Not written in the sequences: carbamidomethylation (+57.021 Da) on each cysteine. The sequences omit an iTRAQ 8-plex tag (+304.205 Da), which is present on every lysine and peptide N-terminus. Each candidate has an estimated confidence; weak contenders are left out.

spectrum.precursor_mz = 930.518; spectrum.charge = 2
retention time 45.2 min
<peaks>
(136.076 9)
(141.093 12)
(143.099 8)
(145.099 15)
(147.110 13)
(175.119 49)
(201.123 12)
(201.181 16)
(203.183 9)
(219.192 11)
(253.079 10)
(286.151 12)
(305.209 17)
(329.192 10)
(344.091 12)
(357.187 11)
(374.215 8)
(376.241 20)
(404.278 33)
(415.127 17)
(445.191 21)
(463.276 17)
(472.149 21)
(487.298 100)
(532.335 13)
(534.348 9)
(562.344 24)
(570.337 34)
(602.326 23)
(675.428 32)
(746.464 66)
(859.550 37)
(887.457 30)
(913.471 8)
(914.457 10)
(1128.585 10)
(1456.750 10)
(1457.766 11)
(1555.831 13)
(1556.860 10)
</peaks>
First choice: VQTVCGLVEPGALGR
ID confidence: 0.90
Other possibilities: none close
Modifications: only the fixed ones
Molecular formula: C73[13C]7H138N23[15N]O24S
Bonds covered: 5 of 14
From protein: Putative phosphotriesterase-related protein (C7M84_014984, A0A3R7LYV0)
Residues: 5-19
Peak annotations: y1 +R at 175.119, y6 at 570.337, y11 at 1128.585, y14 +QTV at 1456.750, b1 +V at 404.278, b2 +Q at 532.335

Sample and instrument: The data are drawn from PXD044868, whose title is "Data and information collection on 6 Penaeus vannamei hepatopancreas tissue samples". The analysed material came from Penaeus vannamei. Recorded for this sample: material: hepatopancreas; treatment: white spot syndrome virus infection; time: 12 h post infection. The digestion used trypsin. Source instrument: Q Exactive HF.